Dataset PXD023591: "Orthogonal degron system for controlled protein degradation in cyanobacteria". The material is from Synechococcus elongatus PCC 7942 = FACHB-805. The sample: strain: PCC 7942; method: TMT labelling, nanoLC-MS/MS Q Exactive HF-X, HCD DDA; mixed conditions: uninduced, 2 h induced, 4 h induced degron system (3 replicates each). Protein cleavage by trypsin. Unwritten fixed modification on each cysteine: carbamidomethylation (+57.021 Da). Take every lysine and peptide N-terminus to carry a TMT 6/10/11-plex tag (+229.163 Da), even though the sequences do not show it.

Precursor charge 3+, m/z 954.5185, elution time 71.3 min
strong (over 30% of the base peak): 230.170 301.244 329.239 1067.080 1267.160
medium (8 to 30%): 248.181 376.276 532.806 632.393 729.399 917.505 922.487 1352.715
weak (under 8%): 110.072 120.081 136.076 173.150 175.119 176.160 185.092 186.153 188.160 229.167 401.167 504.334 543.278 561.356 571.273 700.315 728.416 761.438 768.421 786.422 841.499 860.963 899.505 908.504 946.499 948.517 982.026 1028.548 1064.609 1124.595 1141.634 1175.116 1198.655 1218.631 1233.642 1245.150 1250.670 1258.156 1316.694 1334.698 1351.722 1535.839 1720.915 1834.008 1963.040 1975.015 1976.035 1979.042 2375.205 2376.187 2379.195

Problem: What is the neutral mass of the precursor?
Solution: Evaluating 3 × (m/z − 1.00728) gives 2860.534 Da.

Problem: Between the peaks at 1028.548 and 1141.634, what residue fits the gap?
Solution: Spacing 113.086 -> leucine or isoleucine (L/I), residue mass 113.084.

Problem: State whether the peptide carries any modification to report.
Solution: No, nothing to report.

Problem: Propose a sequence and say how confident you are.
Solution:
  VPSTDGLELGQALTADRFEAGQK | near certain, 99%

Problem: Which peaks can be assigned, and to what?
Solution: {"imm. F": 120.081, "int. PS": 185.092, "tag ion": 230.170, "a1": 301.244, "b1": 329.239, "y1": 376.276, "int. PSTD": 401.167, "y2": 504.334, "y7++": 532.806, "y3": 561.356, "int. PSTDGL": 571.273, "y4": 632.393, "b5": 729.399, "y5": 761.438, "y12++": 768.421, "b6": 786.422, "y14++": 860.963, "b7": 899.505, "y6": 908.504, "y15++": 917.505, "prec-H2O+++": 948.517, "y16++": 982.026, "b8": 1028.548, "y7": 1064.609, "y18++": 1067.080, "y19++": 1124.595, "b9": 1141.634, "y20++": 1175.116, "b10": 1198.655, "y21++": 1218.631, "y9-NH3": 1233.642, "y9": 1250.670, "y22-H2O++": 1258.156, "y22++": 1267.160, "y10-NH3": 1334.698, "y10": 1351.722, "y12": 1535.839, "y14": 1720.915, "y15": 1834.008, "y16": 1963.040}

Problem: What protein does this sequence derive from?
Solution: Large ribosomal subunit protein uL3 (rplC, Q31L07), residues 85 to 107.

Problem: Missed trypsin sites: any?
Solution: The peptide has 1, after R17.